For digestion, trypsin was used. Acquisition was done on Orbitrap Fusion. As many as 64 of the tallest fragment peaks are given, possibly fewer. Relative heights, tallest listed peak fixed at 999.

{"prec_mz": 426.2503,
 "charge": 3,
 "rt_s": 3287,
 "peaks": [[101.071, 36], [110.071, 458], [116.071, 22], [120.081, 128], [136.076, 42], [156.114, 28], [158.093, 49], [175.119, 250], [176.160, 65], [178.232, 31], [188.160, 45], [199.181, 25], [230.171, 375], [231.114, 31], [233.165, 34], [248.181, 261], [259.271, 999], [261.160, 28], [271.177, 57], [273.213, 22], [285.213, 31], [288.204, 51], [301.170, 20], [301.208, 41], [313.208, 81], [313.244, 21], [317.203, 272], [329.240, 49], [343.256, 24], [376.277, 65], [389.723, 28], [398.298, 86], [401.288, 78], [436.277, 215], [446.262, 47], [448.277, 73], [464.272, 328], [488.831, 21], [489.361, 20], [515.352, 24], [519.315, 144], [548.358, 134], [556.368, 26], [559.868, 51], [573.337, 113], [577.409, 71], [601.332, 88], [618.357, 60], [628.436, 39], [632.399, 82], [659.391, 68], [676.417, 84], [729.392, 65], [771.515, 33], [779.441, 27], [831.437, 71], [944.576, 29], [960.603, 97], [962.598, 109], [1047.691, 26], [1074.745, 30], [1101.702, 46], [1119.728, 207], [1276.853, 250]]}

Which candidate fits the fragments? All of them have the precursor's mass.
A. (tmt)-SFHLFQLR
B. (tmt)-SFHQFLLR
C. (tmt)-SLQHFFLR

B

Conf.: very strong
Fragment matches:
- 101.071: imm(Q)
- 110.071: imm(H)
- 120.081: imm(F)
- 158.093: y1-NH3
- 175.119: y1
- 230.171: whole tag
- 271.177: y2-NH3
- 288.204: y2
- 301.170: b3(2+)
- 317.203: b1
- 401.288: y3
- 436.277: a2
- 446.262: b2-H2O
- 464.272: b2
- 548.358: y4
- 573.337: a3
- 601.332: b3
- 659.391: y5-NH3
- 676.417: y5
- 729.392: b4